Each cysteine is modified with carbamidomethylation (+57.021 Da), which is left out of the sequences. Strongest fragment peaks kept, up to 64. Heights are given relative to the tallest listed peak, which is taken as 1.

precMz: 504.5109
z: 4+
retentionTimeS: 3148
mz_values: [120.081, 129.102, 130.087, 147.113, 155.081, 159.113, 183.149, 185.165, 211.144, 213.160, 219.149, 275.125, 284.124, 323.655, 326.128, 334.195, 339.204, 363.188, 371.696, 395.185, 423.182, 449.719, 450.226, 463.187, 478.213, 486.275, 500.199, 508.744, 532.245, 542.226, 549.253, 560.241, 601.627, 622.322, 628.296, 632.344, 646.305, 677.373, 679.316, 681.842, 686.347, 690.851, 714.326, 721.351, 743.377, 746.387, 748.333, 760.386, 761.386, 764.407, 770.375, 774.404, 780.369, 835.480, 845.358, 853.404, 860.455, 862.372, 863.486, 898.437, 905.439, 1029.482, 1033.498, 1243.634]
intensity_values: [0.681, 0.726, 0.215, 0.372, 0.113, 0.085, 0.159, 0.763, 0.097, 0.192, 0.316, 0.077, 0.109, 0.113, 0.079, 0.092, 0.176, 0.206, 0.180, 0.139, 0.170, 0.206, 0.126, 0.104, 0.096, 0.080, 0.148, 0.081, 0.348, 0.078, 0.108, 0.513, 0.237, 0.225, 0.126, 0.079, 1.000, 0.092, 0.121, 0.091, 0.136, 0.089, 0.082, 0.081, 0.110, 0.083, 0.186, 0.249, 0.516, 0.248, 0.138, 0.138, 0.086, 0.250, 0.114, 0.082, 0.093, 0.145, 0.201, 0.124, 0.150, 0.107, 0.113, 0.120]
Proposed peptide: VLPGMHHPIQMKPADSEK, probability 99%
Mods: none
Elemental formula: C88H143N25O25S2
Calculated monoisotopic mass: 2014.0128 Da
Explained intensity: 53%
Backbone bonds with an ion: 12 of 17
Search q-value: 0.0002
From protein: CUGBP Elav-like family member 1 (CELF1, Q92879)
Residues: 84-101
Taxon: Homo sapiens
Fragment assignments:
| m/z | ion |
|---|---|
| 129.102 | y1-H2O |
| 130.087 | y1-NH3 |
| 147.113 | y1 |
| 185.165 | a2 |
| 213.160 | b2 |
| 275.125 | y5++ |
| 284.124 | int. PAD |
| 323.655 | y6++ |
| 326.128 | int. GMH |
| 339.204 | int. PIQ |
| 363.188 | y3 |
| 423.182 | int. PGMH |
| 463.187 | int. GMHH |
| 478.213 | y4 |
| 500.199 | int. PADSE |
| 508.744 | y9-NH3++ |
| 549.253 | y5 |
| 560.241 | int. PGMHH |
| 601.627 | y16+++ |
| 622.322 | y11++ |
| 628.296 | y6-H2O |
| 646.305 | y6 |
| 681.842 | y12-H2O++ |
| 690.851 | y12++ |
| 774.404 | y7 |
| 853.404 | y15++ |
| 905.439 | y8 |
| 1033.498 | y9 |
| 1243.634 | y11 |

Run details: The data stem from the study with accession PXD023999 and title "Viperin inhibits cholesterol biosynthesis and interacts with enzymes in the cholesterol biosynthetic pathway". The sample was obtained from Homo sapiens. Recorded for this sample: strain: HEK293T; material: cells; genotype: 3x-FLAG-viperin overexpression; treatment: anti-FLAG pull-down; extract: anti-FLAG immunoprecipitation. Proteins were proteolysed with trypsin. Mass spectrometer Orbitrap Fusion, fragmentation HCD.